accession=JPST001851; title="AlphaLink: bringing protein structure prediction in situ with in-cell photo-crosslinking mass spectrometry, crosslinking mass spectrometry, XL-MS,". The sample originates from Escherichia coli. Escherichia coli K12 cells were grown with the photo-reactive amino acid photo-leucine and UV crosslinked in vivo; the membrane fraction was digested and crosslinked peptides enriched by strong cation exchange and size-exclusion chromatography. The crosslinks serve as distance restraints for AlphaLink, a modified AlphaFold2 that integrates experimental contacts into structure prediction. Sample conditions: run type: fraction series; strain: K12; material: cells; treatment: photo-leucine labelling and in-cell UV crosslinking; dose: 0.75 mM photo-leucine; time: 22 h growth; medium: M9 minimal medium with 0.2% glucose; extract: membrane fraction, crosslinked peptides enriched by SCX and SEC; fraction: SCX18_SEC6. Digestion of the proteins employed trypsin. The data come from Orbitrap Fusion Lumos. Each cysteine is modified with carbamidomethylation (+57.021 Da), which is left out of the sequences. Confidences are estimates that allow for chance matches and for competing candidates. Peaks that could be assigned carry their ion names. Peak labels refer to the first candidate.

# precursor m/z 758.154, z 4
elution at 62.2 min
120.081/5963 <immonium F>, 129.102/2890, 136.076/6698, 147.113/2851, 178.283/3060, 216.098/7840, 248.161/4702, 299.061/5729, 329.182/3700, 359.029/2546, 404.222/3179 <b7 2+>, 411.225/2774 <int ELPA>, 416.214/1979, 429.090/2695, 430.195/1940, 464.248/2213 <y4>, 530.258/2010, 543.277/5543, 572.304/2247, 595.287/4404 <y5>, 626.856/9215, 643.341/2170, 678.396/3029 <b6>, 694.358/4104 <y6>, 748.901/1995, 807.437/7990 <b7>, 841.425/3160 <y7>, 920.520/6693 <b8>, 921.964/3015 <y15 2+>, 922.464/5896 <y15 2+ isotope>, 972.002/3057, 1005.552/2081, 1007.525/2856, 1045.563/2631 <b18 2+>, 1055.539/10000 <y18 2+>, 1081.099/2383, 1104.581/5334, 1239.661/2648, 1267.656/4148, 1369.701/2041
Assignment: PIRVPDELPAVNFLREENVFVMTTSR, probable, 90%
Modified residues: none
Monoisotopic mass: 3028.5804 Da
Intensity explained: 41%
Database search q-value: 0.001
Observed mass: 3028.587 Da